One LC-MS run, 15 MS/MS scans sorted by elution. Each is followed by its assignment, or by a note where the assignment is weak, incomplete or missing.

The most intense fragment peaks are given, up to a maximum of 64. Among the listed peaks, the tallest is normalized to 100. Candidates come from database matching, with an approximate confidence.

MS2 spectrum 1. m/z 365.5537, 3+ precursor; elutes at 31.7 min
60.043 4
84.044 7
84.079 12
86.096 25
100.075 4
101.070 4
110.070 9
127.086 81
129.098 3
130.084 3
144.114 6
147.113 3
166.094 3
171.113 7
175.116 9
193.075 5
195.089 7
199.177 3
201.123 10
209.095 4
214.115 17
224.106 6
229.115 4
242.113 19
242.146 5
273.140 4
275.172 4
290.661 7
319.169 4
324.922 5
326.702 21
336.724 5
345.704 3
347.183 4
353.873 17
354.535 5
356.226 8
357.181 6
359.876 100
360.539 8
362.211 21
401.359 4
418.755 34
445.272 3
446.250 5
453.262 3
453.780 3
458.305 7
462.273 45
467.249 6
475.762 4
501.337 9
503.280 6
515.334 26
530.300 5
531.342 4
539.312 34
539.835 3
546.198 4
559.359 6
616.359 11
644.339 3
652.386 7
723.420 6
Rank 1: K[Carbamyl]SLAHGGLIR 90%
Modified residues: carbamylation on K1
Elemental formula: C47H83N17O13
Error: +3.3 ppm
Peak assignments: 60.043 is S immonium, 86.096 is L/I immonium, 110.070 is H immonium, 144.114 is a1, 171.113 is int. GL, 175.116 is y1, 201.123 is int. SL, 242.113 is b2-NH3, 290.661 is b5²⁺, 319.169 is b6²⁺, 326.702 is y6²⁺, 359.876 is precursor-NH3³⁺, 362.211 is y7²⁺, 418.755 is y8²⁺, 453.262 is y9-H2O²⁺, 458.305 is y4, 462.273 is y9²⁺, 515.334 is y5, 652.386 is y6, 723.420 is y7

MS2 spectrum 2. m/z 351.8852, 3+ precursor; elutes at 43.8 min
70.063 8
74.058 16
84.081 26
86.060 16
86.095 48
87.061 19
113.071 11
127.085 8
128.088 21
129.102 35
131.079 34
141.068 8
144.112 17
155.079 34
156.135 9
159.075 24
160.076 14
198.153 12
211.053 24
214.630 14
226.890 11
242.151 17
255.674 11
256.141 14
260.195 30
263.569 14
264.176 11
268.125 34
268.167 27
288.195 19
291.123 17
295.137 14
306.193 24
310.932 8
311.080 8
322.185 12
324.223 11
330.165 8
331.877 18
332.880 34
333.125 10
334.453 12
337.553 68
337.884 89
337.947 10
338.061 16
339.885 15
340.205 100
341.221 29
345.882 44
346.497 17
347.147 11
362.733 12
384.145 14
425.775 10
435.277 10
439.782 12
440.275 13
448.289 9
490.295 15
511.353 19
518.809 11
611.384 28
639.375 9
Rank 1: GTK[Carbamyl]ITLHLK 90%
Modified residues: carbamylation on K3
Elemental formula: C47H84N14O13
Error: -0.4 ppm
Peak assignments: 84.081 is K-NH3 immonium, 86.095 is L/I immonium, 129.102 is y1-H2O, 131.079 is a2, 141.068 is b2-H2O, 159.075 is b2, 255.674 is y4²⁺, 260.195 is y2, 306.193 is y5²⁺, 345.882 is precursor-H2O³⁺, 362.733 is y6²⁺, 439.782 is y7-NH3²⁺, 448.289 is y7²⁺, 490.295 is y8-NH3²⁺, 611.384 is y5, 639.375 is b6-H2O

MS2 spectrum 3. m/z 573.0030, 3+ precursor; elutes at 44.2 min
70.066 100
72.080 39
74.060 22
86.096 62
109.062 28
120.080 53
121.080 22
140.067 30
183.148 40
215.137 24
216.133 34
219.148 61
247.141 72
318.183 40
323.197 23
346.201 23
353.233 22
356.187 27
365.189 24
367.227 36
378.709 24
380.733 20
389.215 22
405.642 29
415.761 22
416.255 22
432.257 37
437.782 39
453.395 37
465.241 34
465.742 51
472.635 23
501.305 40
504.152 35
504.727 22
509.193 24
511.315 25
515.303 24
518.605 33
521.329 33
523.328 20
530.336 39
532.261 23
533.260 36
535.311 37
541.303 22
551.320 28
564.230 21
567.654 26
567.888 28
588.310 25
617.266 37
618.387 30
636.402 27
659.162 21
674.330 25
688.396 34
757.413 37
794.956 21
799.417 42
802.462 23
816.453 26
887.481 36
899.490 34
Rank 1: LPSKPLPPAQAVKEAK[Carbamyl] 85% / something else 15%
Modified residues: carbamylation on K16
Elemental formula: C78H133N21O22
Error: -3.6 ppm
Peak assignments: 70.066 is P immonium, 72.080 is V immonium, 86.096 is L/I immonium, 183.148 is a2, 367.227 is b7²⁺, 415.761 is b8²⁺, 465.241 is int. PPAQA, 515.303 is b10²⁺, 523.328 is b5, 535.311 is y15³⁺, 541.303 is y10²⁺, 618.387 is b6-H2O, 636.402 is b6, 688.396 is y6, 799.417 is y7-NH3, 802.462 is y15²⁺, 816.453 is y7, 887.481 is y8

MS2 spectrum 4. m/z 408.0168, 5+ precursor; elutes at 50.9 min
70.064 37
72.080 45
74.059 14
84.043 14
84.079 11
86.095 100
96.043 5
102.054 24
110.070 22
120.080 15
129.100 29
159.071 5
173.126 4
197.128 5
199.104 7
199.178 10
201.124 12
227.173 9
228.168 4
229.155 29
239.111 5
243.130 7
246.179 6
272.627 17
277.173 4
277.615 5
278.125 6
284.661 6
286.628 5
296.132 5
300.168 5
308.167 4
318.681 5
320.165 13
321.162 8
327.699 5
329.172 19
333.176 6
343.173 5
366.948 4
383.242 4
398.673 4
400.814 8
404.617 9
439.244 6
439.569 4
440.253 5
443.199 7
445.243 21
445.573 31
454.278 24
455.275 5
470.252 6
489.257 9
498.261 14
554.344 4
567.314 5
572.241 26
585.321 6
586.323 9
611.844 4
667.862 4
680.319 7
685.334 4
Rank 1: GTHFEIEVKPEDTVAHVK 75% / something else 25%
Peak assignments: 70.064 is P immonium, 72.080 is V immonium, 74.059 is y1²⁺, 84.043 is E-H2O immonium, 84.079 is K-NH3 immonium, 86.095 is L/I immonium, 102.054 is E immonium, 110.070 is H immonium, 120.080 is F immonium, 129.100 is y1-H2O, 173.126 is int. TV-CO, 201.124 is int. TV, 228.168 is y2-H2O, 229.155 is y2-NH3, 246.179 is y2, 277.173 is y5²⁺, 278.125 is b3-H2O, 286.628 is b5²⁺, 296.132 is b3, 327.699 is y6²⁺, 343.173 is b6²⁺, 383.242 is y3, 404.617 is precursor-NH3⁵⁺, 443.199 is b4, 454.278 is y4, 489.257 is y9-H2O²⁺, 498.261 is y9²⁺, 572.241 is b5, 611.844 is y11²⁺, 667.862 is y12-NH3²⁺, 685.334 is b6

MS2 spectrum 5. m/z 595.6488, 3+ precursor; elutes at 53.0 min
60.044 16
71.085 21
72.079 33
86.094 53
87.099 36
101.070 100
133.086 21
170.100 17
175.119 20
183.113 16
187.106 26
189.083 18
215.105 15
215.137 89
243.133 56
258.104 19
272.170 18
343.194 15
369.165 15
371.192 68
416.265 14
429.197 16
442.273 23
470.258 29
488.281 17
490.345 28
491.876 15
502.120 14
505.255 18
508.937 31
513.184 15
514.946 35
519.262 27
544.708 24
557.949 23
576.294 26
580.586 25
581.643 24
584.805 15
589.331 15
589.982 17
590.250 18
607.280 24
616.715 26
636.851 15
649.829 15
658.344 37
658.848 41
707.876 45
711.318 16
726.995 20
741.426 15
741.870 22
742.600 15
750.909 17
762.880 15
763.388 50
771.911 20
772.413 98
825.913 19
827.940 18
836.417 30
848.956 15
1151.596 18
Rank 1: LEQVFSEHGK[Carbamyl]VLEAR 70% / something else 30%
Peak assignments: 60.044 is S immonium, 72.079 is V immonium, 86.094 is L/I immonium, 101.070 is Q immonium, 175.119 is y1, 215.137 is a2, 243.133 is b2, 343.194 is a3, 371.192 is b3, 470.258 is b4, 488.281 is y4, 557.949 is y14³⁺, 576.294 is y10-NH3²⁺, 584.805 is y10²⁺, 649.829 is y11-NH3²⁺, 658.344 is y11²⁺, 658.848 is y11²⁺ isotope, 707.876 is y12²⁺, 741.426 is y6-NH3, 763.388 is y13-NH3²⁺, 771.911 is y13²⁺, 836.417 is y14²⁺, 1151.596 is y10-NH3

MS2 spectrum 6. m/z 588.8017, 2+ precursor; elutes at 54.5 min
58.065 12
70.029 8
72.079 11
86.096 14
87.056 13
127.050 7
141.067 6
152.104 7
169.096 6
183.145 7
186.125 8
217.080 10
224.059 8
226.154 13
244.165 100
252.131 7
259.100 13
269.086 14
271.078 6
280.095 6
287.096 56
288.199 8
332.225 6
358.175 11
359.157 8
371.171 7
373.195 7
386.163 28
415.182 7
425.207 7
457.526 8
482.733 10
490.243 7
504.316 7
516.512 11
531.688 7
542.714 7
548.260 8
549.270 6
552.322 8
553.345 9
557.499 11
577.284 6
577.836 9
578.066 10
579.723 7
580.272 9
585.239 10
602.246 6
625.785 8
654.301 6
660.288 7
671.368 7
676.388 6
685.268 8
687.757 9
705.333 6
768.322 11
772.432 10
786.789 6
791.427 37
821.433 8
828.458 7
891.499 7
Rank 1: N[Deamidated]GNVDTAFIPK 90% / NGN[Deamidated]VDTAFIPK 5%
Too few site-determining ions to place the modification firmly.
Modified residues: deamidation on N1
Elemental formula: C52H81N13O18
Error: +5.6 ppm
Peak assignments, taking the likeliest candidate: 72.079 is V immonium, 86.096 is L/I immonium, 87.056 is N immonium, 217.080 is int. DT, 226.154 is y2-H2O, 244.165 is y2, 259.100 is a3, 269.086 is b3-H2O, 287.096 is b3, 386.163 is b4, 504.316 is y4, 602.246 is b6, 791.427 is y7

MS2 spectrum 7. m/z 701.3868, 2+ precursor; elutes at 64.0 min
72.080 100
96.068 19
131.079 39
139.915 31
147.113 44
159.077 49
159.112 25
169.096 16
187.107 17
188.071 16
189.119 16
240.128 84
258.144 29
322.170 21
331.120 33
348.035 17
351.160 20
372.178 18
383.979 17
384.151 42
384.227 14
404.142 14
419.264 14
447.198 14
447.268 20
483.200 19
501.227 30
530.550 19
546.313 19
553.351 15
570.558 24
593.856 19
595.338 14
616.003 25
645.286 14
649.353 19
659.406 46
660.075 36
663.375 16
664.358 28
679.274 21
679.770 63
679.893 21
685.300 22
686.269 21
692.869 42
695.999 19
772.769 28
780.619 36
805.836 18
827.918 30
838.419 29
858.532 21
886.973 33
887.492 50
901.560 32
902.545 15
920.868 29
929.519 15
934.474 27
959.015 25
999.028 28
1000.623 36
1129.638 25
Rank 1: GDASAVAK[Carbamyl]LQSAIK 25% / something else 75%
Peak assignments: 72.080 is V immonium, 147.113 is y1, 258.144 is int. SAV, 331.120 is b4, 384.151 is b5-H2O, 501.227 is b6, 659.406 is y6, 664.358 is y13-NH3²⁺, 692.869 is precursor-NH3²⁺, 901.560 is y8, 1000.623 is y9

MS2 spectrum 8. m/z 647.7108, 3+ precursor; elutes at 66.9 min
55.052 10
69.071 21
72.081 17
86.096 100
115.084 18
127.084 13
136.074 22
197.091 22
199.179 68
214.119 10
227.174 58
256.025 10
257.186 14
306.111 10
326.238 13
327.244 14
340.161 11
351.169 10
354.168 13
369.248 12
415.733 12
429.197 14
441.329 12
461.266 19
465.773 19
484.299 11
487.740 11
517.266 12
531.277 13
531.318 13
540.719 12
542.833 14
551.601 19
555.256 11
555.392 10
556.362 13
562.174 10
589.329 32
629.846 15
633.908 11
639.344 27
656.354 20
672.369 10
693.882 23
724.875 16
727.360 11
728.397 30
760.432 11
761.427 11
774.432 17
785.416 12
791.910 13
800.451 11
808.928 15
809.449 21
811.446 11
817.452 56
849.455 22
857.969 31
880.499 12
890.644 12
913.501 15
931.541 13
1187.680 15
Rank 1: LLVAASQAGSLIGK[Carbamyl]QGGTVK 35% / something else 65%
Peak assignments: 72.081 is V immonium, 86.096 is L/I immonium, 199.179 is a2, 227.174 is b2, 326.238 is b3, 461.266 is y5, 465.773 is y9²⁺, 589.329 is y6, 693.882 is y14²⁺, 728.397 is y15-H2O²⁺, 760.432 is y7, 817.452 is y8, 849.455 is y18-NH3²⁺, 857.969 is y18²⁺, 880.499 is b10-H2O, 913.501 is y9-NH3, 1187.680 is y12

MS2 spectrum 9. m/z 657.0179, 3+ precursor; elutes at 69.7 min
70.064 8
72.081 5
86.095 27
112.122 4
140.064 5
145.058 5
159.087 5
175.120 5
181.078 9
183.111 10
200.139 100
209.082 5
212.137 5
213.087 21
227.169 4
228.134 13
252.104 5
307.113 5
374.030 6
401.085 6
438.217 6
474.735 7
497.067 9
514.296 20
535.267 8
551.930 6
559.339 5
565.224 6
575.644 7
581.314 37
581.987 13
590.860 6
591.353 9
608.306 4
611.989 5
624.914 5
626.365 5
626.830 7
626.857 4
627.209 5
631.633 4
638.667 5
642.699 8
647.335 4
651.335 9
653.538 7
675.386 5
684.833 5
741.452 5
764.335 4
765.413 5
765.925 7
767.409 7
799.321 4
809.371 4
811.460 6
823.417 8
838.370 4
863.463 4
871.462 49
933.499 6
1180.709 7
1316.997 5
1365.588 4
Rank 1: NIPDYDAPTQLVKPLER 85% / something else 15%
Modified residues: none
Elemental formula: C88H141N23O28
Error: +0.1 ppm
Peak assignments: 70.064 is P immonium, 72.081 is V immonium, 86.095 is L/I immonium, 175.120 is y1, 200.139 is a2, 213.087 is int. PD, 228.134 is b2, 514.296 is y4, 590.860 is y10²⁺, 626.365 is y11²⁺, 651.335 is precursor-NH3³⁺, 675.386 is y12-NH3²⁺, 741.452 is y6, 765.413 is y13²⁺, 871.462 is y15²⁺, 1180.709 is y10

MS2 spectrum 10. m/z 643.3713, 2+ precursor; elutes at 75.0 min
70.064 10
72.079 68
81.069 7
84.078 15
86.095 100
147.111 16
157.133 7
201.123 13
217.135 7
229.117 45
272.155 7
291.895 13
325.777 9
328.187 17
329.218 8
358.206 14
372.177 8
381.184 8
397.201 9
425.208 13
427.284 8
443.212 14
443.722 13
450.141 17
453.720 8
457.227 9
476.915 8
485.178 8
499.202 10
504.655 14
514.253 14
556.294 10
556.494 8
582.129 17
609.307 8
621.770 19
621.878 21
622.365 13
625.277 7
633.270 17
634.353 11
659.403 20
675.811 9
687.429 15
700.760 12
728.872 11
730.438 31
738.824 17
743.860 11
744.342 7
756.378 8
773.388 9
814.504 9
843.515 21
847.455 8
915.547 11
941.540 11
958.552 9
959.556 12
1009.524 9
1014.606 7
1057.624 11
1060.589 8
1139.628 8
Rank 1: LDVDLAEK[Carbamyl]VIK 80% / something else 20%
Peak assignments: 72.079 is V immonium, 86.095 is L/I immonium, 147.111 is y1, 201.123 is a2, 229.117 is b2, 328.187 is b3, 425.208 is b4-H2O, 443.212 is b4, 556.294 is b5, 634.353 is precursor-H2O²⁺, 659.403 is y5, 730.438 is y6, 756.378 is b7, 843.515 is y7, 941.540 is y8-NH3, 958.552 is y8, 1009.524 is b9-NH3, 1057.624 is y9, 1139.628 is b10

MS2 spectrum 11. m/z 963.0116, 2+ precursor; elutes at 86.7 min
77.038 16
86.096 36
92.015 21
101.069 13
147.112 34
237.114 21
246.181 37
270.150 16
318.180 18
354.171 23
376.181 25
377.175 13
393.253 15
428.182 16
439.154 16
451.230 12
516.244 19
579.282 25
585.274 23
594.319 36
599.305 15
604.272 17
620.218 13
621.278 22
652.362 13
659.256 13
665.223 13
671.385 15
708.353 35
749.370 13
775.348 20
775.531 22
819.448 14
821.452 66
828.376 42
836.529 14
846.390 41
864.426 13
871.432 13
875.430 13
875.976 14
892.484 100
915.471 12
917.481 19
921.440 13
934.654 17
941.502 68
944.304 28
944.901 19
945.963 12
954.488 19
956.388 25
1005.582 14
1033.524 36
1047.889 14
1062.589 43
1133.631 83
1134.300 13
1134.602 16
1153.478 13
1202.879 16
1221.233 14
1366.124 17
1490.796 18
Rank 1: SSIFDAK[Carbamyl]AGIALNSNFVK 90%
Modified residues: carbamylation on K7
Elemental formula: C86H137N23O27
Error: +1.7 ppm
Peak assignments: 86.096 is L/I immonium, 147.112 is y1, 246.181 is y2, 270.150 is b3-H2O, 393.253 is y3, 594.319 is y5, 621.278 is b6, 775.348 is b7-NH3, 819.448 is y15²⁺, 821.452 is y7, 846.390 is b8-NH3, 875.976 is y16²⁺, 892.484 is y8, 954.488 is precursor-NH3²⁺, 1005.582 is y9, 1033.524 is b10, 1062.589 is y10, 1133.631 is y11, 1490.796 is y14

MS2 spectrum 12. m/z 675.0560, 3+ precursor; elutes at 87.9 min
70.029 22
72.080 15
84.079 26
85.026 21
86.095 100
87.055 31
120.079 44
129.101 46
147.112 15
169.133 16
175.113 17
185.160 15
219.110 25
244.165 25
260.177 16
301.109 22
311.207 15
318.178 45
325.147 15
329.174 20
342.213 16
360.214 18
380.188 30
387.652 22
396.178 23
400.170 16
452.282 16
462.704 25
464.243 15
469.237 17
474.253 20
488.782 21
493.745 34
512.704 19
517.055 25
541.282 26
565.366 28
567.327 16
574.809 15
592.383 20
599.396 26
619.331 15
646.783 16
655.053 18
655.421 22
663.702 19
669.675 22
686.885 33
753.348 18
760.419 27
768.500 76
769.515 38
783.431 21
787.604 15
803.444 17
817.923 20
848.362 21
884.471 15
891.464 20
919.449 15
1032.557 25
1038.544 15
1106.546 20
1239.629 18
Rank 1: GVSK[Carbamyl]AVENVNTIIGPALIGK 30% / [Carbamyl]-GVSKAVENVNTIIGPALIGK 5% / something else 65%
Too few site-determining ions to place the modification firmly.
Peak assignments, taking the likeliest candidate: 72.080 is V immonium, 86.095 is L/I immonium, 87.055 is N immonium, 129.101 is a2, 147.112 is y1, 342.213 is int. K[Carbamyl]AV, 464.243 is b9²⁺, 469.237 is b5-NH3, 567.327 is b6-H2O, 619.331 is b12-H2O²⁺, 655.421 is y7, 768.500 is y8

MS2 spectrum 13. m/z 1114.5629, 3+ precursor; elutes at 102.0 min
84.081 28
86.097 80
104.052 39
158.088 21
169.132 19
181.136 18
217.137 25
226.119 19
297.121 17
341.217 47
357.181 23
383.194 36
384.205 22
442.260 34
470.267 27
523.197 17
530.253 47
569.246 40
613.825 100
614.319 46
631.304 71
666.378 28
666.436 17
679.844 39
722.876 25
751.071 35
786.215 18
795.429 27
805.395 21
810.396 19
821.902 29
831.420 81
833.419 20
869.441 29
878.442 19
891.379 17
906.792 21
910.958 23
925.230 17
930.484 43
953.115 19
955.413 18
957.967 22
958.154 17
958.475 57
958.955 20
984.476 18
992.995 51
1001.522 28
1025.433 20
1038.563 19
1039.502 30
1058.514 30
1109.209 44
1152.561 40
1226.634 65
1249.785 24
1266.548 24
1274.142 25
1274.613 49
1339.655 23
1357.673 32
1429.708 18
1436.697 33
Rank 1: LINEPVEGGEGNLLGQLSAAMPQAVTVTPEER plus a sodium ion in place of a proton (+21.982 Da), site not determined 40% / something else 60%
Peak assignments: 86.097 is L/I immonium, 104.052 is M immonium, 226.119 is int. PQ, 341.217 is b3, 357.181 is y6-NH3²⁺, 383.194 is int. PVEG, 470.267 is b4, 530.253 is y4, 613.825 is y11²⁺, 631.304 is y5, 666.378 is b6, 795.429 is b7, 831.420 is y7, 930.484 is y8, 1001.522 is y9, 1226.634 is y11, 1274.142 is y25²⁺, 1339.655 is y12-H2O, 1357.673 is y12, 1436.697 is y28²⁺

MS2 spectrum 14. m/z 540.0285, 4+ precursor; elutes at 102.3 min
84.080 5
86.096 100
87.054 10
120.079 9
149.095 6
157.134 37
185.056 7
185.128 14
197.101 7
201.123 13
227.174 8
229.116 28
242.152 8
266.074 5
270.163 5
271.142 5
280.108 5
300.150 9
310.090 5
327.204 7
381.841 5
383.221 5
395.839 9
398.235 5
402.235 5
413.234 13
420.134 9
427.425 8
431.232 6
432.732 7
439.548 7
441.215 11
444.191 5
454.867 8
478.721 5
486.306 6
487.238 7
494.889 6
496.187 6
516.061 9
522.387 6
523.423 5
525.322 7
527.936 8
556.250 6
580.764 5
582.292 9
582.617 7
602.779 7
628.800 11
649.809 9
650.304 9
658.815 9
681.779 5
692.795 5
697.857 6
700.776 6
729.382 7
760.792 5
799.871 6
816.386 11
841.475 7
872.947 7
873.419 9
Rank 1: no confident match

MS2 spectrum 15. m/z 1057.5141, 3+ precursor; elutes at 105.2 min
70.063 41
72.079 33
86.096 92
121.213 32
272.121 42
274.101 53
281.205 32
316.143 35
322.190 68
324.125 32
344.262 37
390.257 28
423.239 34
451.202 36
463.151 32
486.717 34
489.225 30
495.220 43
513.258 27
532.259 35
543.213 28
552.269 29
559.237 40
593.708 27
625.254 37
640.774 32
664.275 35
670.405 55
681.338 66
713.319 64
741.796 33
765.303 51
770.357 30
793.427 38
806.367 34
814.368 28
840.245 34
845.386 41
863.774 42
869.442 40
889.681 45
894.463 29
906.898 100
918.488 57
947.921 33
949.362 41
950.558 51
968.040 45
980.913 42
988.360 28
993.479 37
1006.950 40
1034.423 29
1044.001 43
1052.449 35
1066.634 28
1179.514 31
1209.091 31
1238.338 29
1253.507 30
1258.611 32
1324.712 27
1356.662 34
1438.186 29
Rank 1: QEDGPEHTIFVGDLSADVTDFTLQETFR with an M+3 precursor 70% / something else 30%
Peak assignments: 70.063 is P immonium, 72.079 is V immonium, 86.096 is L/I immonium, 322.190 is y2, 423.239 is y3, 495.220 is b9-H2O²⁺, 552.269 is y4, 713.319 is b13²⁺, 793.427 is y6, 894.463 is y7, 1179.514 is b22-NH3²⁺, 1356.662 is y11

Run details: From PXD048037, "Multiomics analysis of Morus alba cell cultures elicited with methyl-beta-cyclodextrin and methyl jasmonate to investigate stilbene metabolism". Sampled organism(s): Morus alba. Morus alba cell suspension cultures were elicited with methyl-beta-cyclodextrin plus methyl jasmonate to study stilbene biosynthesis. Elicited and control cultures were sampled over a time course, and label-free proteomics was run at 24, 48 and 72 hours alongside RNA-seq used to reannotate the genome. The sample: material: suspension culture cells; extract: total protein, phenol extraction, tryptic digest. enzyme=trypsin. Instrument = 6550 iFunnel Q-TOF LC/MS; fragmentation = CID.